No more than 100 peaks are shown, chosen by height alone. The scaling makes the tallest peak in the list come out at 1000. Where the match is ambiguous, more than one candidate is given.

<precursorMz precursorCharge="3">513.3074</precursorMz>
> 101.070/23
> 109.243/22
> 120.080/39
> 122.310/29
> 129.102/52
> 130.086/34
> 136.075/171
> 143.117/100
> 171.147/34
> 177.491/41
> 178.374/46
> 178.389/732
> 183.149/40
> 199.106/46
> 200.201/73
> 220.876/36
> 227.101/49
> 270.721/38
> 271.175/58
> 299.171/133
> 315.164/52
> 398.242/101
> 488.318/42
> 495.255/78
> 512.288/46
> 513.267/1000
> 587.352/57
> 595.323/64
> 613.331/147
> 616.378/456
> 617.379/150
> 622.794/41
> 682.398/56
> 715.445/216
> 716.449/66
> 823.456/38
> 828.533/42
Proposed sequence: (+57.02)-LQVNTPLVGASLLR
Assignment confidence: likely, 70%
Alternative assignments: anything else (unlikely, 30%)
Peak labels: y4 at 488.318, y6 at 616.378, y7 at 715.445, y8 at 828.533, b2 at 299.171, b3 at 398.242, b5 at 613.331, b7 at 823.456, b4-17 at 495.255, b5-18 at 595.323, a1 at 143.117, a2 at 271.175, internal-TP at 199.106, internal-VNT at 315.164, imm Q at 101.070, y6+i at 617.379, y7+i at 716.449

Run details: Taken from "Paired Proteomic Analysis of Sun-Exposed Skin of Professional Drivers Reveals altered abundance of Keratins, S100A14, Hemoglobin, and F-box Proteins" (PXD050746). The sample comes from Homo sapiens. Experimental condition: material: facial skin (microdermabrasion sample). Protein digestion was performed with trypsin. Fragment spectra were generated by HCD and measured on Orbitrap Fusion Lumos.